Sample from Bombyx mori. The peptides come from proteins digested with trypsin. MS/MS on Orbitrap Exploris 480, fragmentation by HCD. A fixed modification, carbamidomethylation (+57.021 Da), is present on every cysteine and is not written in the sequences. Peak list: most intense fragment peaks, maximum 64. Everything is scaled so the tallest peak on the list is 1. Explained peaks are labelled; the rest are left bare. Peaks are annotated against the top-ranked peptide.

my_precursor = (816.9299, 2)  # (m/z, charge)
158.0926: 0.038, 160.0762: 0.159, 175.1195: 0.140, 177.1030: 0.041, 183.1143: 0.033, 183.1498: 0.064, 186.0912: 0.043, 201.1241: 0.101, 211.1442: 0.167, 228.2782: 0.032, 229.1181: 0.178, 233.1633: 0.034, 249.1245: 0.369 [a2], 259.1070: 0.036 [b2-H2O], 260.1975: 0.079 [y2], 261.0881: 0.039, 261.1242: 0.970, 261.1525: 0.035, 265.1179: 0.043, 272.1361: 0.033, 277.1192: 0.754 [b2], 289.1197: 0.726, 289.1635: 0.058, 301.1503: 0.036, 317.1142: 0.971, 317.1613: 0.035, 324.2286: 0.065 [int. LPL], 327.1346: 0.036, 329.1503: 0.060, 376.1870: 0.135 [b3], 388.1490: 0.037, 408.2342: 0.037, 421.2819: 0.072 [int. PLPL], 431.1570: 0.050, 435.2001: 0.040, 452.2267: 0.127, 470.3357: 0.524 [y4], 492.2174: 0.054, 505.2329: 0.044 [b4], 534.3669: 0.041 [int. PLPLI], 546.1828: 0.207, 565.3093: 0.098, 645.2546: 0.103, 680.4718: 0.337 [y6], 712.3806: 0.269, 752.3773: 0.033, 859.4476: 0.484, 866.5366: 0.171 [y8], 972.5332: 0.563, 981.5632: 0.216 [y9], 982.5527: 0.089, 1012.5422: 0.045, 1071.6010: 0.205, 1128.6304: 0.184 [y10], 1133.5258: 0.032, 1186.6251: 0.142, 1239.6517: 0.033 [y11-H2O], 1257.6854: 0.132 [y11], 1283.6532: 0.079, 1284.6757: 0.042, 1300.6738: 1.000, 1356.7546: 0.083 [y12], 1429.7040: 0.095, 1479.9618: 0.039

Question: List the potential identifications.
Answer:
* FEVEFDGEPLPLIK [firm]

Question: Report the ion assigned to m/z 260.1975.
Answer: m/z 260.1975 is labelled y2, which refers to the last 2 residues (IK), charge 1+.

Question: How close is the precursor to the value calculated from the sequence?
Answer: The m/z should be 816.9296 in theory, so the error is +0.4 ppm.